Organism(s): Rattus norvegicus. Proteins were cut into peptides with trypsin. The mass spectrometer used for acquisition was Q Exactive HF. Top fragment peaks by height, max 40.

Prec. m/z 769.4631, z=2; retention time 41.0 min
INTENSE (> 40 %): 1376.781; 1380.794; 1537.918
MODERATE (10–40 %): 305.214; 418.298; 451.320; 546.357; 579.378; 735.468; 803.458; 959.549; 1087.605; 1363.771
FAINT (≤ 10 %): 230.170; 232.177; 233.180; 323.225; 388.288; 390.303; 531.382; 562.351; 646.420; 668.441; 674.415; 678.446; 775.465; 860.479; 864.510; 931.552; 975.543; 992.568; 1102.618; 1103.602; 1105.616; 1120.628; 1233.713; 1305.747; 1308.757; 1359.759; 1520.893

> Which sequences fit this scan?
- (tmtpro)-LQQEGVQK(tmtpro): 99%

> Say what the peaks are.
| m/z | ion |
|---|---|
| 1537.918 | parent+ |
| 418.298 | b1+ |
| 735.468 | y4+ |
| 959.549 | b6+ |
| 803.458 | b4+ |
| 579.378 | y2+ |
| 451.320 | y1+ |
| 546.357 | b2+ |
| 1087.605 | b7+ |
| 305.214 | tag ion |
| 860.479 | b5+ |
| 674.415 | b3+ |
| 1120.628 | y7+ |
| 864.510 | y5+ |
| 992.568 | y6+ |
| 390.303 | a1+ |
| 931.552 | a6+ |
| 1103.602 | y7-NH3+ |
| 975.543 | y6-NH3+ |
| 562.351 | y2-NH3+ |
| 678.446 | y3+ |
| 775.465 | a4+ |
| 1102.618 | y7-H2O+ |
| 646.420 | a3+ |

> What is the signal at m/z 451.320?
The peak at m/z 451.320 comes from y1+, that is, the last residue (K), charge 1+.